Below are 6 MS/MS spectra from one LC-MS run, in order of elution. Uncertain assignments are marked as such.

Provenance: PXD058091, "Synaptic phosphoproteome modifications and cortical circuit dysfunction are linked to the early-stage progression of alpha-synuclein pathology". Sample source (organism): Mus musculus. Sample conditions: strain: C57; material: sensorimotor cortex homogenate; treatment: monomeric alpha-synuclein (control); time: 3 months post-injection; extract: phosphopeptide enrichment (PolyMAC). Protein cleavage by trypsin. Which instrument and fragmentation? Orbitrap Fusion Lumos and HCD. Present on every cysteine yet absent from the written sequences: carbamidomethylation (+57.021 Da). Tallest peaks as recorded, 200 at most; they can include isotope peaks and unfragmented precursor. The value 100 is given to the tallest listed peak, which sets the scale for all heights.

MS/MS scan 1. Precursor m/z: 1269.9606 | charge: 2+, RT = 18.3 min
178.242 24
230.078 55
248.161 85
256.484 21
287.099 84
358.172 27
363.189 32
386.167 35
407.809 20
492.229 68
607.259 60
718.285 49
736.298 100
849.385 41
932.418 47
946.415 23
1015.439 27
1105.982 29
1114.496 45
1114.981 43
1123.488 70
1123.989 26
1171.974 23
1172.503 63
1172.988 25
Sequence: NDGVKESSES[+79.9663]T[+79.9663]NTT[+79.9663]IEDEDTK - low, 50% / NDGVKESSES[+79.9663]T[+79.9663]NT[+79.9663]TIEDEDTK - very low, 20% / NDGVKESSES[+79.9663]TNT[+79.9663]T[+79.9663]IEDEDTK - very low, 10%
The doubt is over which residue is modified.
Peak assignments, taking the likeliest candidate: 248.161 -> y2; 363.189 -> y3; 492.229 -> y4; 607.259 -> y5; 736.298 -> y6; 849.385 -> y7; 230.078 -> b2; 287.099 -> b3; 386.167 -> b4; 946.415 -> b9; 718.285 -> y6-H2O; 932.418 -> y8-H3PO4; 1015.439 -> b10-H3PO4; 358.172 -> a4

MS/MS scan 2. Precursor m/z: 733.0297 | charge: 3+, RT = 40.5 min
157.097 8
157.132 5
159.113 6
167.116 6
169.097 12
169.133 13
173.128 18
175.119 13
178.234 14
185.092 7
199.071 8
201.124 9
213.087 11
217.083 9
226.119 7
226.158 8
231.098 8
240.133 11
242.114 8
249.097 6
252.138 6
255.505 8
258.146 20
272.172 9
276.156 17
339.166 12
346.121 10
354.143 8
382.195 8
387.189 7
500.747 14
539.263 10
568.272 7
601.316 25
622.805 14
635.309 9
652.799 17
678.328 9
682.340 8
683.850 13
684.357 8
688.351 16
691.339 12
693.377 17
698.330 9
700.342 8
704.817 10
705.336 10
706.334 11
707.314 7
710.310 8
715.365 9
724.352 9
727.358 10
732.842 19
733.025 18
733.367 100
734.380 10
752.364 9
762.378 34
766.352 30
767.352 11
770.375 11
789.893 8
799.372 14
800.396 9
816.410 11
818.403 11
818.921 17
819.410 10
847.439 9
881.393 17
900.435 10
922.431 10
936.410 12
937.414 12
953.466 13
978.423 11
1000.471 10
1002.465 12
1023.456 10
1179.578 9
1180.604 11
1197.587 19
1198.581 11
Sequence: PPSGPPSAAHTPFHQSPVEEK - high, 90%
Mods: none; Formula: C98H145N27O31; Stretches of unproven order: P1-G4, P5-A8, H10-T11, P12-F13, P17-E19, E20-K21
Peak assignments: 276.156 -> y2; 601.316 -> y5; 688.351 -> y6; 816.410 -> y7; 953.466 -> y8; 1197.587 -> y10; 339.166 -> b4; 691.339 -> b8; 762.378 -> b9; 500.747 -> b11 2+; 622.805 -> b13 2+; 258.146 -> y2-H2O; 387.189 -> y3-H2O; 1179.578 -> y10-H2O; 167.116 -> a2; 734.380 -> a9; 727.358 -> p-NH3 3+; 733.025 -> p 3+; 242.114 -> int PSG; 1198.581 -> y10 isotope

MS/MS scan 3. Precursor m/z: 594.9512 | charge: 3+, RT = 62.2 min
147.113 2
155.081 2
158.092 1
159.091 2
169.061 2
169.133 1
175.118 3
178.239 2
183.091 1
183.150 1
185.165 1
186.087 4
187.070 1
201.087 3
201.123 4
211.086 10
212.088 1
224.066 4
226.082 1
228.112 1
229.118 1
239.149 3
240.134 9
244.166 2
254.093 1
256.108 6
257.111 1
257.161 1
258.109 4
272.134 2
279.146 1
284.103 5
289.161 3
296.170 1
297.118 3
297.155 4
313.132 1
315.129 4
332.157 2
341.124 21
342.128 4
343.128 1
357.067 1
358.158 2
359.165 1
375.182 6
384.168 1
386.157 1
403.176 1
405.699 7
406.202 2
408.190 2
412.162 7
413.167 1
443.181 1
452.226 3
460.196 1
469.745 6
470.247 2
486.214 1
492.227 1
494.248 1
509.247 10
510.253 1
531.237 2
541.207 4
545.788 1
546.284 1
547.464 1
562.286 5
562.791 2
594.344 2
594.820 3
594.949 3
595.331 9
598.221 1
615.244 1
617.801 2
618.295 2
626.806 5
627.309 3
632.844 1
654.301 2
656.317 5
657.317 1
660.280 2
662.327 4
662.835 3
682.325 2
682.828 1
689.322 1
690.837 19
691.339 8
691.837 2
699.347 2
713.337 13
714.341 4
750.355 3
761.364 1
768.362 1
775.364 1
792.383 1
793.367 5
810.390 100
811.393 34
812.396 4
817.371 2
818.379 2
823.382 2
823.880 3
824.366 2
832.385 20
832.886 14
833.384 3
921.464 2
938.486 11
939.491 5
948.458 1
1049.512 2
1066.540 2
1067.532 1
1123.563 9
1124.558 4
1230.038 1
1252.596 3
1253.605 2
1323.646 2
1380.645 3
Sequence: FS[-18.0106]WGAEGQKPGFGYGGR - high, 85%
Mods: dehydration on S2; Formula: C83H111N23O22; Stretches of unproven order: S2-W3
Peak assignments: 175.118 -> y1; 289.161 -> y3; 452.226 -> y4; 509.247 -> y5; 656.317 -> y6; 713.337 -> y7; 810.390 -> y8; 405.699 -> y8 2+; 938.486 -> y9; 469.745 -> y9 2+; 1066.540 -> y10; 1123.563 -> y11; 562.286 -> y11 2+; 1252.596 -> y12; 626.806 -> y12 2+; 1323.646 -> y13; 662.327 -> y13 2+; 690.837 -> y14 2+; 818.379 -> y16 2+; 403.176 -> b3; 460.196 -> b4; 531.237 -> b5; 660.280 -> b6; 158.092 -> y1-NH3; 272.134 -> y3-NH3; 793.367 -> y8-NH3; 921.464 -> y9-NH3; 1049.512 -> y10-NH3; 617.801 -> y12-H2O 2+; 618.295 -> y12-NH3 2+; 682.325 -> y14-NH3 2+; 775.364 -> y15-NH3 2+; 375.182 -> a3; 594.949 -> p 3+; 155.081 -> int PG; 169.061 -> int EG-H2O; 186.087 -> int GQ; 187.070 -> int EG; 201.087 -> int AE; 228.112 -> int S[-18.0106]W-CO; 256.108 -> int S[-18.0106]W; 257.161 -> int QK; 258.109 -> int GAE; 297.118 -> int EGQ-H2O; 313.132 -> int S[-18.0106]WG; 315.129 -> int EGQ; 384.168 -> int S[-18.0106]WGA; 159.091 -> Imm-W; 257.111 -> int S[-18.0106]W isotope; 406.202 -> y8 2+ isotope; 470.247 -> y9 2+ isotope; 510.253 -> y5 isotope; 562.791 -> y11 2+ isotope; 627.309 -> y12 2+ isotope; 657.317 -> y6 isotope; 682.828 -> y14-NH3 2+ isotope; 691.339 -> y14 2+ isotope; 691.837 -> y14 2+ 2nd isotope; 714.341 -> y7 isotope; 811.393 -> y8 isotope; 812.396 -> y8 2nd isotope; 939.491 -> y9 isotope; 1124.558 -> y11 isotope; 1253.605 -> y12 isotope

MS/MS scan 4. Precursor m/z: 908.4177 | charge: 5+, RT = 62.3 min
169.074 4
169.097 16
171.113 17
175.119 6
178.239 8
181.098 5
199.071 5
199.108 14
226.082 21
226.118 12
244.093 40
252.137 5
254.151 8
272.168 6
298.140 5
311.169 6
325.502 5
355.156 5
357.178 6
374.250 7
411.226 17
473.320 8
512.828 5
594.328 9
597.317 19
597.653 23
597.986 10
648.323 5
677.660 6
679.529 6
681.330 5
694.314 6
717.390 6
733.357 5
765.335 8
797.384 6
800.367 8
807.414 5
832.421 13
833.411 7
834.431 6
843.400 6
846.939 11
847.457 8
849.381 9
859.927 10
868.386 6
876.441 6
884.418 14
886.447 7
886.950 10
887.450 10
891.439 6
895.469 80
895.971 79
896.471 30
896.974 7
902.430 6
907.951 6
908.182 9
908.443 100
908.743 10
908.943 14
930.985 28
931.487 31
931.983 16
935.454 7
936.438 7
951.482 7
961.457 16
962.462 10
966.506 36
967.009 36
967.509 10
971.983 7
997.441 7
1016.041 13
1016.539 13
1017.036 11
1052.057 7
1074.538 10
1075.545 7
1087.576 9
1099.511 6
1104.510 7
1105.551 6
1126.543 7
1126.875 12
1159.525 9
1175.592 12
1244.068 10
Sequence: ENIPT[+79.9663]PALEPQTTVIHNPDGNKESTES[+79.9663]SNTTIEDEDVKAR as its M+1 isotope - very low, 10% / ENIPT[+79.9663]PALEPQTTVIHNPDGNKES[+79.9663]TESSNTTIEDEDVKAR as its M+1 isotope - very low, 10% / ENIPT[+79.9663]PALEPQTTVIHNPDGNKESTESS[+79.9663]NTTIEDEDVKAR as its M+1 isotope - very low, 10% / ENIPT[+79.9663]PALEPQTT[+79.9663]VIHNPDGNKESTESSNTTIEDEDVKAR as its M+1 isotope - very low, 10%
The doubt is over which residue is modified.
Peak assignments, taking the likeliest candidate: 175.119 -> y1; 374.250 -> y3; 473.320 -> y4; 717.390 -> y6; 832.421 -> y7; 961.457 -> y8; 1074.538 -> y9; 1175.592 -> y10; 244.093 -> b2; 357.178 -> b3; 226.082 -> b2-H2O; 902.430 -> b16-H2O 2+; 962.462 -> y8 isotope; 1075.545 -> y9 isotope

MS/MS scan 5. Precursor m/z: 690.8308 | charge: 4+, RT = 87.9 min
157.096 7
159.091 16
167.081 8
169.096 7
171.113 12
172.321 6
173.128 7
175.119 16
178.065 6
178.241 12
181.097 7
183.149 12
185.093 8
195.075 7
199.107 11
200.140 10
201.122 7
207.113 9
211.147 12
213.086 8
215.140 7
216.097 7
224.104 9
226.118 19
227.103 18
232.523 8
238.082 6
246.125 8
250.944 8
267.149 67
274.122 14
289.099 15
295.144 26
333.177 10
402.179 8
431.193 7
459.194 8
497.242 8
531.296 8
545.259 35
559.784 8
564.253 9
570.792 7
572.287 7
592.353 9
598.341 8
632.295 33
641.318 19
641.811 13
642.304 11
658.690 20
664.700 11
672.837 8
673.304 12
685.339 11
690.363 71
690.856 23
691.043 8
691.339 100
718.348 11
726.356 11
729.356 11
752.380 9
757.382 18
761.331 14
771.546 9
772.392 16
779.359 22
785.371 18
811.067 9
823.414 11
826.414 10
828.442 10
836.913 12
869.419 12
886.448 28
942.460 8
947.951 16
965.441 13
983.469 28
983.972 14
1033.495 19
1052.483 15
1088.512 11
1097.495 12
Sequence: FFLCQVAGDAKDKDISWFSPN[+0.9840]GEK - high, 90%
Mods: deamidation on N21; Formula: C125H182N30O39S; Stretches of unproven order: L3-V6, G8-A10, K11-I15, P20-N21, G22-K24
Peak assignments: 333.177 -> y3; 545.259 -> y5; 632.295 -> y6; 779.359 -> y7; 965.441 -> y8; 1052.483 -> y9; 826.414 -> y14 2+; 947.951 -> y17 2+; 983.469 -> y18 2+; 295.144 -> b2; 216.097 -> y4-NH3 2+; 1088.512 -> y20-NH3 2+; 267.149 -> a2; 159.091 -> Imm-W; 983.972 -> y18 2+ isotope

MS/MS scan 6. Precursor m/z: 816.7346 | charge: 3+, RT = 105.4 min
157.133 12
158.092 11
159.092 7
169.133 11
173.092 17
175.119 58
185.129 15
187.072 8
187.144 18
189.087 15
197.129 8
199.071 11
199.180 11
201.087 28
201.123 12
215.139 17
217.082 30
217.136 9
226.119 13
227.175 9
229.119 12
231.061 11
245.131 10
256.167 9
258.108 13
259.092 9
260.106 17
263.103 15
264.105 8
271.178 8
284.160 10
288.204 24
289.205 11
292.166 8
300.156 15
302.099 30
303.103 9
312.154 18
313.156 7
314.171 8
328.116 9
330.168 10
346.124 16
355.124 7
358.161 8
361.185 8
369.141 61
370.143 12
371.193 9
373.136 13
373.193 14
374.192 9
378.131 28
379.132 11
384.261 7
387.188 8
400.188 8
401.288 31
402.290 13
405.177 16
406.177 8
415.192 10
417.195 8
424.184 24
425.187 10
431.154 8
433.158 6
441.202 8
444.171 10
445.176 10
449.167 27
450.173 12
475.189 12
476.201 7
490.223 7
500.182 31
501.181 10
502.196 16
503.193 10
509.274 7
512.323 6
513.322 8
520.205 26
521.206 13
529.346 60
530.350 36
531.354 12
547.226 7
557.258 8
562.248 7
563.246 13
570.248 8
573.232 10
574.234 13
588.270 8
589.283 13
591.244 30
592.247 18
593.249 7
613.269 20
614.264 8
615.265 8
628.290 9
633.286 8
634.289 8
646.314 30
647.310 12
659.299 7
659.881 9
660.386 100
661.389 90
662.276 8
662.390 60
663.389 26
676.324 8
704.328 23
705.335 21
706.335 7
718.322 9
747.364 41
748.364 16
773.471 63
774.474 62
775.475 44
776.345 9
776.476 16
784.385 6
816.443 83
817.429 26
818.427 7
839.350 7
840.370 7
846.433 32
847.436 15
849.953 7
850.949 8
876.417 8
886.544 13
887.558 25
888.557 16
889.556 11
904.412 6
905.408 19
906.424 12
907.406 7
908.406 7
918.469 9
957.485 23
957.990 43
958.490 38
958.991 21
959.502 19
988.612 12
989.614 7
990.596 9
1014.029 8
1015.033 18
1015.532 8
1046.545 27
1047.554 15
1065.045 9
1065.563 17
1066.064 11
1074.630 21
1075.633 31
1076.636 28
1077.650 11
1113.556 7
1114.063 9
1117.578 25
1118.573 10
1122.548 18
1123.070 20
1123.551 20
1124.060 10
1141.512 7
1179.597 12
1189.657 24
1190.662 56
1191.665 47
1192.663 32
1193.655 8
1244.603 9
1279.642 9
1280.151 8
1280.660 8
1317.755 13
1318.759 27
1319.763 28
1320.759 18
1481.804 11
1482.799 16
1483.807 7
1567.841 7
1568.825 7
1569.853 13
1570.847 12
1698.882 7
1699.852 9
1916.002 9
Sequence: LDTLNEDS[+79.9663]YKDSTLIMQLLR - moderate, 70% / LDTLNEDSY[+79.9663]KDSTLIMQLLR - very low, 15% / LDT[+79.9663]LNEDSYKDSTLIMQLLR - very low, 10%
The doubt is over which residue is modified.
Peak assignments, taking the likeliest candidate: 175.119 -> y1; 288.204 -> y2; 401.288 -> y3; 529.346 -> y4; 660.386 -> y5; 773.471 -> y6; 886.544 -> y7; 1074.630 -> y9; 1189.657 -> y10; 1317.755 -> y11; 229.119 -> b2; 330.168 -> b3; 158.092 -> y1-NH3; 271.178 -> y2-NH3; 384.261 -> y3-NH3; 512.323 -> y4-NH3; 312.154 -> b3-H2O; 201.123 -> a2; 373.193 -> int IMQ; 417.195 -> int DSTL; 289.205 -> y2 isotope; 313.156 -> b3-H2O isotope; 402.290 -> y3 isotope; 530.350 -> y4 isotope; 531.354 -> y4 2nd isotope; 774.474 -> y6 isotope; 775.475 -> y6 2nd isotope; 776.476 -> y6 3rd isotope